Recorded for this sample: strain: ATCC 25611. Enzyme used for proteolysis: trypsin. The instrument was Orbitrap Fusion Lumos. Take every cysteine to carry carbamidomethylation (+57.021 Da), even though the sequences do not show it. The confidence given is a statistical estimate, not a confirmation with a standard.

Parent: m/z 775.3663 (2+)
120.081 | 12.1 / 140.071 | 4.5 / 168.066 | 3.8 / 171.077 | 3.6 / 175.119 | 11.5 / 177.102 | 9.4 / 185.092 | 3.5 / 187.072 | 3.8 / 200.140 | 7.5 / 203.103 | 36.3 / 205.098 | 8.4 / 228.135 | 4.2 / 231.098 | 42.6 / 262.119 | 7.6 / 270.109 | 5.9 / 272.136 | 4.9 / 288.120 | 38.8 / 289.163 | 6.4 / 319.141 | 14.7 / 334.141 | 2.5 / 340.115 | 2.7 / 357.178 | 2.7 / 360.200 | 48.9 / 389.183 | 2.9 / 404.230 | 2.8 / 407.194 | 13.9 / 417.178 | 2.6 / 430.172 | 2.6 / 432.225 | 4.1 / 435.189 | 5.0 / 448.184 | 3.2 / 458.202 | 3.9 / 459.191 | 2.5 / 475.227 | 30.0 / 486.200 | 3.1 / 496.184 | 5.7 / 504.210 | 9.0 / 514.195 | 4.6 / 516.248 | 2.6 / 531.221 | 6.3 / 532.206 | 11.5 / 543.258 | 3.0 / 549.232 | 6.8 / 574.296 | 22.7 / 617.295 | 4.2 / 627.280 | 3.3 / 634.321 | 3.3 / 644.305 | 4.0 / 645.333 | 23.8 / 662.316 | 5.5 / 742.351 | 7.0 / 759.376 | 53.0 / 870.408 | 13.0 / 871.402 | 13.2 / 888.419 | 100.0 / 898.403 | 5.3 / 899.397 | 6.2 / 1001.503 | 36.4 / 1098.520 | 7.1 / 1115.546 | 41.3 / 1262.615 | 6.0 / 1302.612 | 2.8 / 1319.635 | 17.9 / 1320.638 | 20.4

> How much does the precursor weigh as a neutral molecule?
1548.718 Da. Working: subtract the proton mass 1.00728 from the m/z, then multiply by 2.

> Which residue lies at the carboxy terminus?
Arginine (R)

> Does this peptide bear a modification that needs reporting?
No modification to report.

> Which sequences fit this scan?
TEGFNIENAVDANR (confidence 0.99)

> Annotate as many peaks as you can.
175.119  y1
289.163  y2
360.200  y3
475.227  y4
574.296  y5
645.333  y6
759.376  y7
888.419  y8
1001.503  y9
1115.546  y10
1262.615  y11
1319.635  y12
231.098  b2
288.120  b3
435.189  b4
549.232  b5
662.316  b6
272.136  y2-NH3
458.202  y4-NH3
742.351  y7-NH3
870.408  y8-H2O
1098.520  y10-NH3
1302.612  y12-NH3
270.109  b3-H2O
417.178  b4-H2O
531.221  b5-H2O
532.206  b5-NH3
644.305  b6-H2O
203.103  a2
407.194  a4
634.321  a6
177.102  internal GF-CO
187.072  internal EG
200.140  internal NI-CO
205.098  internal GF
228.135  internal NI
262.119  internal FN
319.141  internal GFN
334.141  internal EGF
357.178  internal NIE
432.225  internal GFNI
448.184  internal EGFN
120.081  imm F
1320.638  y12 13C

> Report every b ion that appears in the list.
b2, b3, b4, b5 and b6.